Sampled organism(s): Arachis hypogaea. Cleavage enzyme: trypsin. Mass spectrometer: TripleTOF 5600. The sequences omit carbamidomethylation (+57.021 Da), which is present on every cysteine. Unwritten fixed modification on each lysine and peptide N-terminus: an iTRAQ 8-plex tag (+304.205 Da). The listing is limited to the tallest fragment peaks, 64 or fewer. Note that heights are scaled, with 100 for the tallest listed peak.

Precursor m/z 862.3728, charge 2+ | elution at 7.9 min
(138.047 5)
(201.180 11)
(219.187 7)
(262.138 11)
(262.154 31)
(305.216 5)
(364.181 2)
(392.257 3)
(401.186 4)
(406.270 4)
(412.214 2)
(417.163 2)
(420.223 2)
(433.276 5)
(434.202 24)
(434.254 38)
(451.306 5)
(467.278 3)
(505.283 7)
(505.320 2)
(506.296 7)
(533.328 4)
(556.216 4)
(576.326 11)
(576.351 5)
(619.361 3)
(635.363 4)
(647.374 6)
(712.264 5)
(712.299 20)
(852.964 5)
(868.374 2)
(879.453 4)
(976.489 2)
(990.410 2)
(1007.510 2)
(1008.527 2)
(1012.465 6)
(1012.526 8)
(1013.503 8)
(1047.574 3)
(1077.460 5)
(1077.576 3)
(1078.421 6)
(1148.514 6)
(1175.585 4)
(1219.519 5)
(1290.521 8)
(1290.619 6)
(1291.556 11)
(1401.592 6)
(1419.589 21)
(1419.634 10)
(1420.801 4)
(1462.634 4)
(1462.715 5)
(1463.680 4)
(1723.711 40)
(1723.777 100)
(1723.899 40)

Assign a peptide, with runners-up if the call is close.
EAAASYDYDGDSR
Confidence: 99%

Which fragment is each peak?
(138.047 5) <unknown>
(201.180 11) <unknown>
(219.187 7) <unknown>
(262.138 11) <unknown>
(262.154 31) <y2>
(305.216 5) <intact tag>
(364.181 2) <unknown>
(392.257 3) <unknown>
(401.186 4) <unknown>
(406.270 4) <unknown>
(412.214 2) <unknown>
(417.163 2) <unknown>
(420.223 2) <unknown>
(433.276 5) <unknown>
(434.202 24) <y4>
(434.254 38) <b1>
(451.306 5) <unknown>
(467.278 3) <unknown>
(505.283 7) <b2>
(505.320 2) <unknown>
(506.296 7) <unknown>
(533.328 4) <unknown>
(556.216 4) <unknown>
(576.326 11) <b3>
(576.351 5) <unknown>
(619.361 3) <unknown>
(635.363 4) <unknown>
(647.374 6) <b4>
(712.264 5) <unknown>
(712.299 20) <y6>
(852.964 5) <unknown>
(868.374 2) <unknown>
(879.453 4) <b6-H2O>
(976.489 2) <unknown>
(990.410 2) <unknown>
(1007.510 2) <unknown>
(1008.527 2) <unknown>
(1012.465 6) <unknown>
(1012.526 8) <unknown>
(1013.503 8) <unknown>
(1047.574 3) <unknown>
(1077.460 5) <unknown>
(1077.576 3) <unknown>
(1078.421 6) <unknown>
(1148.514 6) <unknown>
(1175.585 4) <unknown>
(1219.519 5) <unknown>
(1290.521 8) <y12>
(1290.619 6) <unknown>
(1291.556 11) <unknown>
(1401.592 6) <unknown>
(1419.589 21) <unknown>
(1419.634 10) <unknown>
(1420.801 4) <unknown>
(1462.634 4) <b11>
(1462.715 5) <unknown>
(1463.680 4) <unknown>
(1723.711 40) <unknown>
(1723.777 100) <prec>
(1723.899 40) <unknown>

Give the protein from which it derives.
Transmembrane protein 33 homolog (Ahy_Scaffold8g108454, A0A444WP01), residues 11 to 23 (other genes whose proteins hold it: 1).

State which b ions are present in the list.
b1, b2, b3, b4 and b11.